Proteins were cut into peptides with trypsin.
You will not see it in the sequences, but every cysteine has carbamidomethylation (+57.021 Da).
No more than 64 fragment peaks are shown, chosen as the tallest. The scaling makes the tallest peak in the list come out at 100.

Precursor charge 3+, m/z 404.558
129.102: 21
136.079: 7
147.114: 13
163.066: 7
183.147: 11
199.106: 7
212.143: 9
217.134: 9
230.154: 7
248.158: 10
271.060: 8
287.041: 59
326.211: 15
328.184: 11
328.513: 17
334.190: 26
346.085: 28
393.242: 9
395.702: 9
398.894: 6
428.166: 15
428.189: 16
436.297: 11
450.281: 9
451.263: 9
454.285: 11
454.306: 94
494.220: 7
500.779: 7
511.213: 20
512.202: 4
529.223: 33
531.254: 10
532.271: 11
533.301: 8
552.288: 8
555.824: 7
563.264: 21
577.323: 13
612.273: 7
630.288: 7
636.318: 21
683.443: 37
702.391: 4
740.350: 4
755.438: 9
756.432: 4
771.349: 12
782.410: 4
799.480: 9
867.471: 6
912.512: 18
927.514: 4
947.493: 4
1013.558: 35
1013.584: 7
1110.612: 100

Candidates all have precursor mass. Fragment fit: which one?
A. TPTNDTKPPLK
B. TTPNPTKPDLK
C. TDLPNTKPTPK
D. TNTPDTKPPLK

Chosen: A (TPTNDTKPPLK). Matched b and y ions: 8 for A, 3 for B, 3 for C and 5 for D.

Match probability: 99%
Peak identities: y(1) 147.114, y(4) 454.306, y(6) 683.443, y(8) 912.512, y(9) 1013.558, y(10) 1110.612, b(2) 199.106, b(5) 529.223, y(1)-H2O 129.102, b(5)-H2O 511.213, b(5)-NH3 512.202, b(7)-H2O 740.350